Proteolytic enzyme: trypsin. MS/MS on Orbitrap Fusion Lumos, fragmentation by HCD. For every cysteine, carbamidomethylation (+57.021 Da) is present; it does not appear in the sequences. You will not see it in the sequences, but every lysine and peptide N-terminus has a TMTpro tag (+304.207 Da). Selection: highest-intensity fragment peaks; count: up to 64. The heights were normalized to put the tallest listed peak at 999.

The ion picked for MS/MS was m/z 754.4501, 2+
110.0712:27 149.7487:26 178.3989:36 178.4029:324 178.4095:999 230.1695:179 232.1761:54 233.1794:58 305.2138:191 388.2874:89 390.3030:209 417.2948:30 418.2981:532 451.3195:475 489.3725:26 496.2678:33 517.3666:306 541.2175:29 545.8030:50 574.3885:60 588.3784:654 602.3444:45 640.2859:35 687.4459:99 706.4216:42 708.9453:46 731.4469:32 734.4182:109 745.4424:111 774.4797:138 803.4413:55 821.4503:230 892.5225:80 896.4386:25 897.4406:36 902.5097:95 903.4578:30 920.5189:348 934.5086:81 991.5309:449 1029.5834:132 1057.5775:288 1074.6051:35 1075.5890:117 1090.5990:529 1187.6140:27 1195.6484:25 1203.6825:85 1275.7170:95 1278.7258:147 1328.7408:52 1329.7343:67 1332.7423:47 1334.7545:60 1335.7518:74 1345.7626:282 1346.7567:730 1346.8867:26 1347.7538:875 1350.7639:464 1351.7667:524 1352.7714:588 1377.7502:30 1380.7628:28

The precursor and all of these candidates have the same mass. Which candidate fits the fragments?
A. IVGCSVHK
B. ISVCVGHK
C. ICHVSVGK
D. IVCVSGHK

Answer A: IVGCSVHK. Ion matches (b and y): 16 for A, 7 for B, 5 for C and 10 for D.

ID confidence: secure
Peaks accounted for: {"110.0712": "immonium H", "305.2138": "whole tag", "390.3030": "a1+", "418.2981": "b1+", "451.3195": "y1+", "489.3725": "a2+", "496.2678": "y6++", "517.3666": "b2+", "545.8030": "y7++", "574.3885": "b3+", "588.3784": "y2+", "687.4459": "y3+", "706.4216": "a4+", "734.4182": "b4+", "745.4424": "parent-H2O++", "774.4797": "y4+", "803.4413": "b5-H2O+", "821.4503": "b5+", "892.5225": "a6+", "902.5097": "b6-H2O+", "920.5189": "b6+", "934.5086": "y5+", "991.5309": "y6+", "1029.5834": "a7+", "1057.5775": "b7+", "1090.5990": "y7+"}